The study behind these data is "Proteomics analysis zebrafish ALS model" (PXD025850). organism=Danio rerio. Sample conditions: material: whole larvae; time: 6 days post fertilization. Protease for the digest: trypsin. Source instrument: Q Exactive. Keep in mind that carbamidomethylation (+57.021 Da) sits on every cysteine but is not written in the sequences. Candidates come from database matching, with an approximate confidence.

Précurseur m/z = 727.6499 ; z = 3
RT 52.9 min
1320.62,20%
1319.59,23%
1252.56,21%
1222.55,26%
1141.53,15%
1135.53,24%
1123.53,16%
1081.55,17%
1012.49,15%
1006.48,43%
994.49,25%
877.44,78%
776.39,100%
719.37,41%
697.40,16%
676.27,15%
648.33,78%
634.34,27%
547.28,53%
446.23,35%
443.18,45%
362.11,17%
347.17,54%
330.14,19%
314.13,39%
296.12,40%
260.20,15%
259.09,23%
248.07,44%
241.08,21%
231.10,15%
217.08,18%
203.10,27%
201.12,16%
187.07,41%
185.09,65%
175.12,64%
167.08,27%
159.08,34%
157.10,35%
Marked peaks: {"175.12": "y1", "347.17": "y3", "446.23": "y4", "547.28": "y5", "648.33": "y6", "719.37": "y7", "776.39": "y8", "877.44": "y9", "1006.48": "y10", "1135.53": "y11", "1222.55": "y12", "1319.59": "y13", "248.07": "b2", "362.11": "b3", "676.27": "b7", "330.14": "y3-NH3", "157.10": "int. GV", "159.08": "int. SA", "167.08": "int. PS-H2O", "185.09": "int. PS", "187.07": "int. GE", "201.12": "int. TV", "203.10": "int. TT", "217.08": "int. SE", "231.10": "int. ET", "241.08": "int. EE-H2O", "259.09": "int. EE", "296.12": "int. EPS-H2O", "314.13": "int. EPS", "443.18": "int. EPSE"}
Assignment: SCNSAGVGEPSEETGATTVGDR
Assignment confidence: 0.99
Elemental formula: C84H137N27O39S | Calculated monoisotopic mass: 2179.9288 Da | Error: -0.4 ppm | Intensity explained: 86% | Bond coverage: 15 of 21